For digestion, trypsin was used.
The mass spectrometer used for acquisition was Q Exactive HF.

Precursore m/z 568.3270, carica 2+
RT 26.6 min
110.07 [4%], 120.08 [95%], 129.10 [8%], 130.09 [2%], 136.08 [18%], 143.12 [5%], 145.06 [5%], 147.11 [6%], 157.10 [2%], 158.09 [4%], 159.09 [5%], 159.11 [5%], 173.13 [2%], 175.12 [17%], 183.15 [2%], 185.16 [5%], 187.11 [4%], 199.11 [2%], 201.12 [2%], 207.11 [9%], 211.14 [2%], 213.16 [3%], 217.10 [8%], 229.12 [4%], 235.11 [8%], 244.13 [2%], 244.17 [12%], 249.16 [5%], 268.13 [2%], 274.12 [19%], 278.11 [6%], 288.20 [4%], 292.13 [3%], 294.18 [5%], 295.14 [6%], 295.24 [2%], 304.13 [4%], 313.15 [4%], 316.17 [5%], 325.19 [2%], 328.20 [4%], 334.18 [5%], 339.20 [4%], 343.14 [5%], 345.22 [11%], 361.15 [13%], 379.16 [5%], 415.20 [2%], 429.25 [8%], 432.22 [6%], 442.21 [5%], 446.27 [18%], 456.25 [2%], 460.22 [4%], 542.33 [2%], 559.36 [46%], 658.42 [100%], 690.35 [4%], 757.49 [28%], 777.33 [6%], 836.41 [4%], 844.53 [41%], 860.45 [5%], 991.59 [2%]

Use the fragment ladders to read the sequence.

Converting the precursor at m/z 568.3270 (2+) to neutral mass gives 1134.639 Da.

From the C-terminus, the y series, with water plus one proton (19.018) as its origin:
y1 175.12: +156.10 = R
y2 288.20: +113.08 = L/I
y3 345.22: +57.02 = G
y4 446.27: +101.05 = T
y5 559.36: +113.09 = L/I
y6 658.42: +99.06 = V
y7 757.49: +99.07 = V
y8 844.53: +87.04 = S
y9 991.59: +147.06 = F
End of the y ladder to MH+: 144.06 = a gap that could be G + S

In the b series, reading runs from the N-terminus and begins at a proton (1.007):
b2 145.06: +144.05 = a gap that could be G + S
b3 292.13: +147.07 = F
b4 379.16: +87.03 = S

What the steps support is [144.05 Da]FSVVLTGLR; they leave the rest open. Each L may be isoleucine.

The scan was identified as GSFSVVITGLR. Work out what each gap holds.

144.05 Da is GS, whose residues add up to 144.053.
Calculated mass 1134.640 Da; observed 1134.639 Da.

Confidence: 0.99
Identified fragments: 120.08 -> imm. F, 145.06 -> b2, 158.09 -> y1-NH3, 159.11 -> SV-CO internal, 175.12 -> y1, 185.16 -> VI-CO internal, 187.11 -> SV internal, 207.11 -> SF-CO internal, 213.16 -> VI internal, 217.10 -> SF-H2O internal, 235.11 -> SF internal, 274.12 -> b3-H2O, 288.20 -> y2, 292.13 -> b3, 316.17 -> FSV-H2O internal, 328.20 -> y3-NH3, 334.18 -> FSV internal, 345.22 -> y3, 361.15 -> b4-H2O, 379.16 -> b4, 429.25 -> y4-NH3, 446.27 -> y4, 460.22 -> b5-H2O, 542.33 -> y5-NH3, 559.36 -> y5, 658.42 -> y6, 757.49 -> y7, 844.53 -> y8, 991.59 -> y9